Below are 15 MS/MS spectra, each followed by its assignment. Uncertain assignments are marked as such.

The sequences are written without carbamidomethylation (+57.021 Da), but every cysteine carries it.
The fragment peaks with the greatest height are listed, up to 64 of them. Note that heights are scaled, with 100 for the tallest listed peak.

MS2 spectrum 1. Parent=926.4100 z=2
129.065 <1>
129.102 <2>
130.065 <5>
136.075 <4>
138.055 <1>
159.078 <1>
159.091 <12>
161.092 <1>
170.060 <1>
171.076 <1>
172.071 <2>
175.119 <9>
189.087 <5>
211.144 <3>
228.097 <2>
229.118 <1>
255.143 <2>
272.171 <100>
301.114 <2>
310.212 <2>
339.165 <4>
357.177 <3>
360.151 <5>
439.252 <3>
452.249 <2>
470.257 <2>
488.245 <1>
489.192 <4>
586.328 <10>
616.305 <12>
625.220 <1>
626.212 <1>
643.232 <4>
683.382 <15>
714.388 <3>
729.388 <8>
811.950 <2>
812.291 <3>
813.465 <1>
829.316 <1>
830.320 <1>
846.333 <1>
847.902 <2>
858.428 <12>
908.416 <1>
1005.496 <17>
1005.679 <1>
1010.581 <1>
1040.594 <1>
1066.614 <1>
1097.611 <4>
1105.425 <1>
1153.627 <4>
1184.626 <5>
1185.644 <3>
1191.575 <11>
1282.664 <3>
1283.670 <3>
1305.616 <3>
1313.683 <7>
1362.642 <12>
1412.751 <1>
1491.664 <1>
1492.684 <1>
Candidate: TSGNEGNWFEIQTDPR with an M+1 precursor (confidence 0.85)
Mods: none
Molecular formula: C79H115N23O29
Matched intensity: 66%
Source protein: Desmoglein-3 (DSG3, P32926)
Protein's organism: Homo sapiens
Fragment matches:
y2: 272.171
y8: 1005.496
y5: 616.305
y7: 858.428
y11: 1362.642
imm W: 159.091
y9: 1191.575
y1: 175.119
y6: 729.388
b4: 360.151
b2: 189.087
b7-17: 643.232
b5: 489.192
y10: 1305.616
internal GN: 172.071
internal GNE: 301.114
y2-17: 255.143
b3-18: 228.097
y4: 488.245
b2-18: 171.076
b10-17: 1105.425
b8: 846.333
a2: 161.092

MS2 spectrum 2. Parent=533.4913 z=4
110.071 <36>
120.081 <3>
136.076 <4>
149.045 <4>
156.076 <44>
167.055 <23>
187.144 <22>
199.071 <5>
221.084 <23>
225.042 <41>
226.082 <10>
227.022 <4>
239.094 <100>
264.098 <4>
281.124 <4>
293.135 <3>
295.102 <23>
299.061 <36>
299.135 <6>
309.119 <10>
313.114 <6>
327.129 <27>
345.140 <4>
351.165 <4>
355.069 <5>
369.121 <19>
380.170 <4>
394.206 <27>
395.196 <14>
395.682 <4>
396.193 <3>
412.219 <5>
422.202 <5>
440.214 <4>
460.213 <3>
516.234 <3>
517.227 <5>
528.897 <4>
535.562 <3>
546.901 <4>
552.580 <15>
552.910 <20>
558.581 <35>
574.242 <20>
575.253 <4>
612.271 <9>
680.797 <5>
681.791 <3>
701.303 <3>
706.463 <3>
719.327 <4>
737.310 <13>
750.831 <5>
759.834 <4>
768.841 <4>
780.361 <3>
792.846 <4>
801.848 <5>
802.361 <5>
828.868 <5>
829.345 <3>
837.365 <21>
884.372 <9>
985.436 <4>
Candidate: ENTIAGANHTHTFYGHSHH (confidence 0.99)
Mods: none
Molecular formula: C92H127N31O29
Matched intensity: 35%
Source protein: Uncharacterized protein C10orf62 (C10orf62, Q5T681)
Protein's organism: Homo sapiens
Fragment matches:
y1: 156.076
imm H: 110.071
y15^3: 558.581
b3-18: 327.129
y15^2: 837.365
y5: 574.242
y6: 737.310
b2-18: 226.082
y7: 884.372
y10^2: 612.271
y4: 517.227
y14^2: 801.848
y11^2: 680.797
imm Y: 136.076
y3: 380.170
y8: 985.436
y14-18^2: 792.846
b3: 345.140
b4-18: 440.214
y2: 293.135
imm F: 120.081

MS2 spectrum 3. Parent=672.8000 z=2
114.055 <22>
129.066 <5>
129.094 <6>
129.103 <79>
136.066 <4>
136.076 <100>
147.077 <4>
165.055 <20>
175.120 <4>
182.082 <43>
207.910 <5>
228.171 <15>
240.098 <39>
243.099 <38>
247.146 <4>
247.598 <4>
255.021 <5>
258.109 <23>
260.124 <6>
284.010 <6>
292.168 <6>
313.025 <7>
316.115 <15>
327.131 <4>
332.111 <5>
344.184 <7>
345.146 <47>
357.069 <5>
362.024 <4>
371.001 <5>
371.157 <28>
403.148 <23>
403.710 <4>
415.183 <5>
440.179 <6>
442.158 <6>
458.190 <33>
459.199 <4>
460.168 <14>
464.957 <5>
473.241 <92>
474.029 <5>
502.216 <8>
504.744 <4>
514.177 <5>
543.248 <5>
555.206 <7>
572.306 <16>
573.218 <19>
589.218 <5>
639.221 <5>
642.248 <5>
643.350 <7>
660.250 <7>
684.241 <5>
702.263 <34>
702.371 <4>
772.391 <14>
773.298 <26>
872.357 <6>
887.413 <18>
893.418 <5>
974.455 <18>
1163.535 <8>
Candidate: [+42.0106]-AEQSDEAVKYY (confidence 0.99)
Mods: acetylation on the N-terminus
Molecular formula: C59H85N13O23
Matched intensity: 74%
Source protein: Cytochrome b5 (CYB5A, P00167)
Protein's organism: Homo sapiens
Fragment matches:
imm Y: 136.076
y3: 473.241
y2: 345.146
y1: 182.082
internal EQ-18: 240.098
b2: 243.099
b6: 702.263
b4: 458.190
b3: 371.157
b7: 773.298
internal EQ: 258.109
internal SDEA: 403.148
b1: 114.055
b5: 573.218
y7: 887.413
y8: 974.455
y4: 572.306
internal DEA: 316.115
internal VK: 228.171
internal EQSD: 460.168
y6: 772.391
b10: 1163.535
b5-18: 555.206
y5: 643.350
b8: 872.357
internal KY: 292.168
b4-18: 440.179
y9-17^2: 543.248
internal SDE: 332.111
internal DEAV: 415.183
b6-18: 684.241

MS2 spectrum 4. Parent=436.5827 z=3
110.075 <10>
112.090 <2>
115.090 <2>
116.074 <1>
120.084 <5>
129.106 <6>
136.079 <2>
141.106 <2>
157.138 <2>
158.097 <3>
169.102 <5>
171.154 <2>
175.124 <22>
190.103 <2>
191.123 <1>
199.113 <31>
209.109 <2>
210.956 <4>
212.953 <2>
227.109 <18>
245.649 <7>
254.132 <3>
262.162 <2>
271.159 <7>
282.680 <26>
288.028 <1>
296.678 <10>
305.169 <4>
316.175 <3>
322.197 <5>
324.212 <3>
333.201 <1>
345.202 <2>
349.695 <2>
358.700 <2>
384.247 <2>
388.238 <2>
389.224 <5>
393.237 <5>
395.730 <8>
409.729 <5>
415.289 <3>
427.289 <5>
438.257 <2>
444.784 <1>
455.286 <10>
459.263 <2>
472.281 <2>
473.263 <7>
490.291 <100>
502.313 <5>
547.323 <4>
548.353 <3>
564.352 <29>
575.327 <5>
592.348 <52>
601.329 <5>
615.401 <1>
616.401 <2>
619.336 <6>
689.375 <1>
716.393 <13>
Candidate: [+43.0058]-VKIAHPEPAFR (confidence 0.60)
Fragment matches:
b5: 592.348
b5^2: 296.678
y10^3: 389.224
b7^2: 409.729
b5-17: 575.327
b6^2: 345.202

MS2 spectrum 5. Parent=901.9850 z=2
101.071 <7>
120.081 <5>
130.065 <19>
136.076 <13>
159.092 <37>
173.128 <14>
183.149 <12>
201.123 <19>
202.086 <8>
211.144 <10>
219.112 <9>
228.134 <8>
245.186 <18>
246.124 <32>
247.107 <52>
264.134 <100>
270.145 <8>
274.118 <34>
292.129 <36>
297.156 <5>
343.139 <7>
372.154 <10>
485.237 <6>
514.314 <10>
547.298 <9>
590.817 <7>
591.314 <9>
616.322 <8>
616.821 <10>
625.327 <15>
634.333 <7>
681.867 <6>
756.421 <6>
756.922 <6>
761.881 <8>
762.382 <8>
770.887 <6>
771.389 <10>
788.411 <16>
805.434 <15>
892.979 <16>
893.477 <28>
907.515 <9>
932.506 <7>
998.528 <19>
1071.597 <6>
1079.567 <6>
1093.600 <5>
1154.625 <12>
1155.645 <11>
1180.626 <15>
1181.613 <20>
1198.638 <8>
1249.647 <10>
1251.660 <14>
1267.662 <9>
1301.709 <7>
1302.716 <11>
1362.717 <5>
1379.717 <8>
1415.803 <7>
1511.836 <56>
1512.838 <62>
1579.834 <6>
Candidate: QYPLFRPPAQWSSLL (confidence 0.90)
Mods: none
Molecular formula: C87H127N21O21
Matched intensity: 68%
Source protein: Spondin-2 (SPON2, Q9BUD6)
Protein's organism: Homo sapiens
Fragment matches:
a2: 264.134
y13 iso1: 1512.838
y13: 1511.836
imm W: 159.092
b2: 292.129
b2-18: 274.118
p-17^2: 893.477
b10-17: 1181.613
y9: 998.528
internal SL: 201.123
y2: 245.186
p-18^2: 892.979
b6-17: 788.411
b6: 805.434
b10-18: 1180.626
internal SL-28: 173.128
imm Y: 136.076
y10: 1154.625
internal PL-28: 183.149
y11 iso1: 1302.716
b13-18^2 iso1: 771.389
internal PLFR: 514.314
internal PL: 211.144
b3-17: 372.154
b10-18^2 iso1: 591.314
b10: 1198.638
y11: 1301.709
a1: 101.071
b10-18^2: 590.817
b4-17: 485.237
y13^2 iso1: 756.922
b13-18^2: 770.887
y13^2: 756.421
imm F: 120.081
internal PAQ: 297.156

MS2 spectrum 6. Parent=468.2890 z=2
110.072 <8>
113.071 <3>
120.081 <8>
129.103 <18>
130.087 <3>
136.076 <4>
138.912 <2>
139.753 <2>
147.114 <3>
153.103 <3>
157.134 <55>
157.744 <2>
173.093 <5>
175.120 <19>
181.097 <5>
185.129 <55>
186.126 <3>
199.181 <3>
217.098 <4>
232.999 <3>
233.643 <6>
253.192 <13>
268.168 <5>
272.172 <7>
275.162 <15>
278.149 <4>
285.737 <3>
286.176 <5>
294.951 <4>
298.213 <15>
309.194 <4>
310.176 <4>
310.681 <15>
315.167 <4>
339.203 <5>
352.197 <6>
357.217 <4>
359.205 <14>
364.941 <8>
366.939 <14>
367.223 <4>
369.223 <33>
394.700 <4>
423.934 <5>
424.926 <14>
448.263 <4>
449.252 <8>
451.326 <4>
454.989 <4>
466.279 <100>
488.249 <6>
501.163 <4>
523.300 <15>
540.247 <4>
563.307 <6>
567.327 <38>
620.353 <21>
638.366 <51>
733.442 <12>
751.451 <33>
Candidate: AIIATPPPR (confidence 0.99)
Mods: none
Molecular formula: C43H74N12O11
Matched intensity: 69%
Source protein: von Willebrand factor A domain-containing protein 3B (VWA3B, Q502W6)
Protein's organism: Homo sapiens
Fragment matches:
y4: 466.279
a2: 157.134
b2: 185.129
y6: 638.366
y5: 567.327
y3: 369.223
y7: 751.451
y6-18: 620.353
y1: 175.120
b3: 298.213
y6-18^2: 310.681
y5-18^2: 275.162
y7-18: 733.442
y4-17: 449.252
y2: 272.172
y4^2: 233.643
y3-17: 352.197
internal IAT: 286.176
internal IAT-18: 268.168
internal AT: 173.093
y7-18^2: 367.223

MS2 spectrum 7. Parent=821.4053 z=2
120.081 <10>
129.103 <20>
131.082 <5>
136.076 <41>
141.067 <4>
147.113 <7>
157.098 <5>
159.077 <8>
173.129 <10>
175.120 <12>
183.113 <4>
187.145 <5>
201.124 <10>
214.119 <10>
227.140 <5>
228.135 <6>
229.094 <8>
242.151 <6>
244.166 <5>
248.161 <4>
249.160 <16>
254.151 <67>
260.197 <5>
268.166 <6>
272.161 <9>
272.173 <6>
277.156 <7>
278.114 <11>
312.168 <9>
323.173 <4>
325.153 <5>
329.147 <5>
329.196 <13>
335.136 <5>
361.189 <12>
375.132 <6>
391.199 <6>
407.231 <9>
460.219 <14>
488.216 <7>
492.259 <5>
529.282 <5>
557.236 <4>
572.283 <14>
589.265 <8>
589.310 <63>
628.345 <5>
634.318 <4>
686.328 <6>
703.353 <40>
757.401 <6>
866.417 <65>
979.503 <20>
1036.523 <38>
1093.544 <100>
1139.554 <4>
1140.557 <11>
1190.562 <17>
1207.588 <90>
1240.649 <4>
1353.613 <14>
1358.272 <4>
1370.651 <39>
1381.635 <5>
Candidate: ASLYNGGLYNPYGPR (confidence 0.99)
Mods: none
Molecular formula: C75H108N20O22
Matched intensity: 80%
Source protein: Leucine-rich repeat flightless-interacting protein 2 (LRRFIP2, Q9Y608)
Protein's organism: Homo sapiens
Fragment matches:
y10: 1093.544
y11: 1207.588
b3-18: 254.151
y7: 866.417
y5: 589.310
imm Y: 136.076
y6: 703.353
b13: 1370.651
y9: 1036.523
y8: 979.503
y11-17: 1190.562
internal LY-28: 249.160
y5-17: 572.283
b13-17: 1353.613
y3: 329.196
y1: 175.120
internal YN: 278.114
internal SL: 201.124
internal SL-28: 173.129
b3: 272.161
y3-17: 312.168
internal NGG: 229.094
b2: 159.077
b6-17: 589.265
internal LY: 277.156
internal LYN: 391.199
y6-17: 686.328
y2: 272.173
internal GGL: 228.135
a2: 131.082
internal YNG: 335.136
y4: 492.259
a3: 244.166
internal SL-18: 183.113
b2-18: 141.067

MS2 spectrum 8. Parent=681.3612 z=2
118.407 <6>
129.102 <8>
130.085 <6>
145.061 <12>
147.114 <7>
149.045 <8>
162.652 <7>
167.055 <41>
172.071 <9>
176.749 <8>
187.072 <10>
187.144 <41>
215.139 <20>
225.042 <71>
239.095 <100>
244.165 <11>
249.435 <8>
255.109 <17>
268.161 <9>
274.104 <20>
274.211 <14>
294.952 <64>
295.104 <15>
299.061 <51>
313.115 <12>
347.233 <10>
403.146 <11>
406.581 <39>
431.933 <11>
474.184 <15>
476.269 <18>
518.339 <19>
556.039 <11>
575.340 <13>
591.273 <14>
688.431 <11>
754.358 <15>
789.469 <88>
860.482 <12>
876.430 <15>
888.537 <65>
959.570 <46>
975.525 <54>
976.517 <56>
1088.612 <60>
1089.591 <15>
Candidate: SGEEAVTLVESLK (confidence 0.99)
Mods: none
Molecular formula: C58H100N14O23
Matched intensity: 33%
Source protein: Zinc finger protein 18 (ZNF18, P17022)
Protein's organism: Homo sapiens
Fragment matches:
y7: 789.469
y8: 888.537
y10: 1088.612
y9: 959.570
b3: 274.104
y4: 476.269
b5: 474.184
y5: 575.340
b2: 145.061
y6: 688.431
b4: 403.146
y3: 347.233
y1-18: 129.102
y1: 147.114
y1-17: 130.085

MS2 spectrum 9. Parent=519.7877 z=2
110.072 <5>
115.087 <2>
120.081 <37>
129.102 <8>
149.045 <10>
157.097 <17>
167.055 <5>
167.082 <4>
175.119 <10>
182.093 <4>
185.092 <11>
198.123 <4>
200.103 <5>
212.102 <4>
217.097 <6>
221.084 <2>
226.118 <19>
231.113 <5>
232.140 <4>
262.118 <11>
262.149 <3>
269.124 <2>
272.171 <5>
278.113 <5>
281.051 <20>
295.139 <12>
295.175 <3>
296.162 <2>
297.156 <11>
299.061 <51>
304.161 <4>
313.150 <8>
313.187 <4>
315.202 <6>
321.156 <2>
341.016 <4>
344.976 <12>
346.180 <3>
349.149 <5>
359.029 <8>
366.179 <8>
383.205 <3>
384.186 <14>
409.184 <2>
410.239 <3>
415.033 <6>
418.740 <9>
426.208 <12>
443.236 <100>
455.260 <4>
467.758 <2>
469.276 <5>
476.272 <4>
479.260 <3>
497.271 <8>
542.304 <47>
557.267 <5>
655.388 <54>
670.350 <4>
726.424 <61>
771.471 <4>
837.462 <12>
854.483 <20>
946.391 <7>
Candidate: SPQALVPNGR (confidence 0.99)
Mods: none
Molecular formula: C44H75N15O14
Matched intensity: 64%
Source protein: Transmembrane protein 79 (TMEM79, Q9BSE2)
Protein's organism: Homo sapiens
Fragment matches:
y4: 443.236
y7: 726.424
y6: 655.388
y5: 542.304
y8: 854.483
internal PQ: 226.118
a2: 157.097
b4: 384.186
y8-17: 837.462
b3-18: 295.139
y4-17: 426.208
b2: 185.092
internal PQA: 297.156
y1: 175.119
b5: 497.271
b3: 313.150
b4-18: 366.179
a5: 469.276
internal QA: 200.103
b2-18: 167.082
y9^2: 476.272
internal PN: 212.102
y2: 232.140
internal PQ-28: 198.123
internal QAL: 313.187
b5-18: 479.260
y3: 346.180
internal PQAL: 410.239
internal PNG: 269.124
y9-17^2: 467.758

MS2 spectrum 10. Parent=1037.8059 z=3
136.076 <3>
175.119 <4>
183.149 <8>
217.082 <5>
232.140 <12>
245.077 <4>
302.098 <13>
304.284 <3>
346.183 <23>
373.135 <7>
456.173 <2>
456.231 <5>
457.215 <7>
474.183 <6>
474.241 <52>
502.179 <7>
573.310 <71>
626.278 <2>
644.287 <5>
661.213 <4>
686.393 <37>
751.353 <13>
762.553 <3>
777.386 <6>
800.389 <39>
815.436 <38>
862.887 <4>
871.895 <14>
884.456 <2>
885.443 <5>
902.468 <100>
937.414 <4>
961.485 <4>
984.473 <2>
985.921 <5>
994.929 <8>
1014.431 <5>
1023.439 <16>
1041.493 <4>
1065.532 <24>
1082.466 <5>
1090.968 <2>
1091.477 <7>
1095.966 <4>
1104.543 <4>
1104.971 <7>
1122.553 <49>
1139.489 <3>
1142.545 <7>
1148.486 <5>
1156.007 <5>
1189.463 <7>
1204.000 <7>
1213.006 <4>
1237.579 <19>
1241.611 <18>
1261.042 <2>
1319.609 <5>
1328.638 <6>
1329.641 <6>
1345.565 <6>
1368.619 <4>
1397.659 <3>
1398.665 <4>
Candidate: EGATGLRPSGTVSCPICMDGYSEIVQNGR (confidence 0.90)
Mods: only the fixed ones
Molecular formula: C127H207N39O46S3
Matched intensity: 61%
Source protein: E3 ubiquitin-protein ligase RNF4 (RNF4, P78317)
Protein's organism: Homo sapiens
Fragment matches:
y8: 902.468
y5: 573.310
y4: 474.241
y10: 1122.553
y7: 815.436
y6: 686.393
y9: 1065.532
y3: 346.183
y11: 1237.579
y2: 232.140
y4-17: 457.215
b25^2: 1319.609
internal SE: 217.082
y8-17: 885.443
y4-18: 456.231
y12: 1368.619
y1: 175.119
y10-18: 1104.543
imm Y: 136.076
y8-18: 884.456

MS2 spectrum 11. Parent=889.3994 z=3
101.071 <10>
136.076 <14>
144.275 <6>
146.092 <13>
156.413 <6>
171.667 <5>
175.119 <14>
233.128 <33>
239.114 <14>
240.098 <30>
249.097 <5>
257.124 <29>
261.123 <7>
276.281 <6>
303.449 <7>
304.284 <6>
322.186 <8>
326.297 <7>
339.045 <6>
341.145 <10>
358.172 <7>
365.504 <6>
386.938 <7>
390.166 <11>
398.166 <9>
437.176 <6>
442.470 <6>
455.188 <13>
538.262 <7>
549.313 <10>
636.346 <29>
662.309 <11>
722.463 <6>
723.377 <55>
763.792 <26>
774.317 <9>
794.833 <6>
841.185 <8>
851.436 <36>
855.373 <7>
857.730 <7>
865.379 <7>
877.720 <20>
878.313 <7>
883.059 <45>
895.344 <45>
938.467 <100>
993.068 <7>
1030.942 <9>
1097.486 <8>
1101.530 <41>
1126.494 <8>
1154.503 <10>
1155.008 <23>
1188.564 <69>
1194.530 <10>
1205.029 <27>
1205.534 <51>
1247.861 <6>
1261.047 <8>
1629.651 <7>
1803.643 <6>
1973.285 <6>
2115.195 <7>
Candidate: [+42.0106]-GEKPYECVQCGKSYSQSSNLFR (confidence 0.90)
Mods: acetylation on the N-terminus
Molecular formula: C113H172N32O39S2
Matched intensity: 38%
Source protein: Zinc finger protein 24 (ZNF24, P17028)
Protein's organism: Homo sapiens
Fragment matches:
y8: 938.467
y10: 1188.564
y6: 723.377
y9: 1101.530
y7: 851.436
y5: 636.346
imm Y: 136.076
y1: 175.119
internal PYE: 390.166
imm Q: 101.071
y4: 549.313
y2: 322.186

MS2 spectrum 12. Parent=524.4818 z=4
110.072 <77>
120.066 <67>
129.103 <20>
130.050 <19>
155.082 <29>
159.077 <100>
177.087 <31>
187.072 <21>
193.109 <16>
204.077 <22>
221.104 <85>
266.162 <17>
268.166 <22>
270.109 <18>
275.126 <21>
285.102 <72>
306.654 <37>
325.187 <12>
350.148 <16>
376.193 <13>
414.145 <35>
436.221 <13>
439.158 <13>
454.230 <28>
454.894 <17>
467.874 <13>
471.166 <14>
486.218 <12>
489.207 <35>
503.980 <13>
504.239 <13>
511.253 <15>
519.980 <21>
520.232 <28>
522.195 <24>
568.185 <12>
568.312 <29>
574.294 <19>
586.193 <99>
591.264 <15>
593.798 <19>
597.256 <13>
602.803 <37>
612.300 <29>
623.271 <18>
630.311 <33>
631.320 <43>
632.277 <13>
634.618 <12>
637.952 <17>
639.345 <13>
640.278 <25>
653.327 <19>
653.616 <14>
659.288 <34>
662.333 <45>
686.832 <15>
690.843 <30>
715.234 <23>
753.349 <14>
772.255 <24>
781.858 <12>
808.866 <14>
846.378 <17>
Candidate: M[+15.9949]HEGDEGPGHHHKPGLGEGT (confidence 0.99)
Mods: oxidation on M1
Molecular formula: C86H127N29O31S
Matched intensity: 67%
Source protein: Protein S100-A9 (S100A9, P06702)
Protein's organism: Homo sapiens
Fragment matches:
y2-18: 159.077
b5: 586.193
b2-64: 221.104
imm H: 110.072
b2: 285.102
y1: 120.066
y13^2: 662.333
b13^3: 489.207
b3: 414.145
b19^3: 659.288
y7: 630.311
y2: 177.087
y14^2: 690.843
internal GP: 155.082
y7-18: 612.300
p-18^4 iso1: 520.232
internal PGLGE: 454.230
b18^3: 640.278
b5-64: 522.195
b7: 772.255
b6: 715.234
internal PGL: 268.166
internal HH: 275.126
internal EG: 187.072
p-18^4: 519.980
y13-18^2: 653.327
internal HK: 266.162
b3-64: 350.148
internal PGLGEG: 511.253
b4: 471.166
internal HEGD: 439.158
b5-18: 568.185
internal PGLG: 325.187

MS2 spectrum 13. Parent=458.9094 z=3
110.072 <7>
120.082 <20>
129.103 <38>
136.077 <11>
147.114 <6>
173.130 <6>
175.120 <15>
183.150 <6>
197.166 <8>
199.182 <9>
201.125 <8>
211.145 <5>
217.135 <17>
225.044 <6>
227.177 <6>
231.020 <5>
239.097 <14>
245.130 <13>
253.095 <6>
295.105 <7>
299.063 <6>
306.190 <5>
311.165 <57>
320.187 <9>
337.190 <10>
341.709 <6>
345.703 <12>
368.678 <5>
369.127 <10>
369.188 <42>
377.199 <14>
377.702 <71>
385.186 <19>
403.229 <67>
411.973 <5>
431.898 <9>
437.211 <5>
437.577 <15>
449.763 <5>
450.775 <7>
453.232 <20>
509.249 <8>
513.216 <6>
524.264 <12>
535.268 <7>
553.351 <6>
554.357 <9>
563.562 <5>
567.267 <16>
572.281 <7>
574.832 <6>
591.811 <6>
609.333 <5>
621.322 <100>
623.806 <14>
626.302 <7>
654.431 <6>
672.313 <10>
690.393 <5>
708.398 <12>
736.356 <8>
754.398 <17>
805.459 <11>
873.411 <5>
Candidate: KIIM[+15.9949]HDPFAMR (confidence 0.99)
Mods: oxidation on M4
Molecular formula: C61H99N17O15S2
Matched intensity: 59%
Fragment matches:
y5: 621.322
b6^2: 377.702
y5^2: 311.165
b6-17^2: 369.188
imm F: 120.082
p-17^3: 453.232
b6: 754.398
internal PF-28: 217.135
y9^2: 567.267
y1: 175.120
p-64^3: 437.577
y3: 377.199
y10^2: 623.806
internal PF: 245.130
y4: 524.264
b5^2: 320.187
internal II-28: 199.182
y6: 736.356
y9-64^2: 535.268
imm H: 110.072
y10-64^2: 591.811
internal IM[+15.9949]HD: 513.216
internal HD: 253.095
internal II: 227.177
b6-64: 690.393
y7: 873.411
y6^2: 368.678
y7^2: 437.211

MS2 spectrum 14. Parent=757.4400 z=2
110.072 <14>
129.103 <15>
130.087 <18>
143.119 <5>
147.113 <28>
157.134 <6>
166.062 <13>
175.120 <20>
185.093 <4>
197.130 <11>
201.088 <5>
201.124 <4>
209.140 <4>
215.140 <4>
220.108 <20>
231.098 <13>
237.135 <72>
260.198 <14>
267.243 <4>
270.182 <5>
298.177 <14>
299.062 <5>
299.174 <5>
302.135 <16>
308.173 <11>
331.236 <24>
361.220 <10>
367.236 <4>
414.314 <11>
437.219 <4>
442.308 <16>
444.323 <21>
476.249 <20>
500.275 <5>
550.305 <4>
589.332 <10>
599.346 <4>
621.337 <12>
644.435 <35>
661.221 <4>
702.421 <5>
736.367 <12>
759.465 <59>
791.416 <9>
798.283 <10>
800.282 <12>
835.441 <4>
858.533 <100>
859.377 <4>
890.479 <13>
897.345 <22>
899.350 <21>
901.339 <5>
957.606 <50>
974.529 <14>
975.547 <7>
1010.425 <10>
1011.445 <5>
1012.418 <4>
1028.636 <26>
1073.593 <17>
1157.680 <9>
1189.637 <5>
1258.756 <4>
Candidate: [+43.0058]-VLTEAVVDSILAIK (confidence 0.90)
Mods: carbamylation on the N-terminus
Molecular formula: C68H120N16O22
Matched intensity: 49%
Source protein: T-complex protein 1 subunit zeta (CCT6A, P40227)
Protein's organism: Homo sapiens
Fragment matches:
y8: 858.533
y7: 759.465
y9: 957.606
y6: 644.435
y1: 147.113
y10: 1028.636
y3: 331.236
y4: 444.323
y1-17: 130.087
internal TEA: 302.135
y1-18: 129.103
y2: 260.198
internal TE: 231.098
internal LT-18: 197.130
y11: 1157.680
internal AVV: 270.182
internal EA: 201.088
internal SI: 201.124
internal LT: 215.140

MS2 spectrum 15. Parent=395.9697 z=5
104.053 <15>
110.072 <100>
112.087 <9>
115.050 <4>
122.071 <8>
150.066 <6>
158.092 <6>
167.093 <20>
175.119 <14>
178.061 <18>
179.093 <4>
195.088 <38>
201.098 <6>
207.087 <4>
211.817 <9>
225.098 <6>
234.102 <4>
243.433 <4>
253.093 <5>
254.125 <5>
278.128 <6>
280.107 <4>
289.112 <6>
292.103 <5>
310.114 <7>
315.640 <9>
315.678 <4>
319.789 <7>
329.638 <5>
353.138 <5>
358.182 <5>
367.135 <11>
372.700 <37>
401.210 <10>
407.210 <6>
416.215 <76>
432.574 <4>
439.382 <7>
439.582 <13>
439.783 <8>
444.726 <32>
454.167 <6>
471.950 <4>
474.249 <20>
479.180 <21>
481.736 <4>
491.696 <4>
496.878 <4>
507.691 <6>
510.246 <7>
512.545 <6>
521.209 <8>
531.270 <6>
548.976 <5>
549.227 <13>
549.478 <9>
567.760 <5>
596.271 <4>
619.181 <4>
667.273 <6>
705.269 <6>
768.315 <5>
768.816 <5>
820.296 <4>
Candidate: HDGGHSHGGDMSNRPVCR (confidence 0.90)
Mods: only the fixed ones
Molecular formula: C76H118N32O27S2
Matched intensity: 39%
Source protein: Serine/threonine-protein phosphatase 1 regulatory subunit 10 (PPP1R10, Q96QC0)
Protein's organism: Homo sapiens
Fragment matches:
imm H: 110.072
y7^2: 444.726
b10^2: 479.180
imm M: 104.053
y1: 175.119
b4: 367.135
y6^2: 401.210
imm R-17: 112.087
b10^3: 319.789
b3: 310.114
y8^2: 510.246
a2: 225.098
y4: 531.270
y1-17: 158.092
b2: 253.093
b3-18: 292.103
y9^2: 567.760
internal SNR: 358.182
b7^3: 243.433
y10^2: 596.271

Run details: Organism(s): Homo sapiens. Precursors were fragmented using HCD.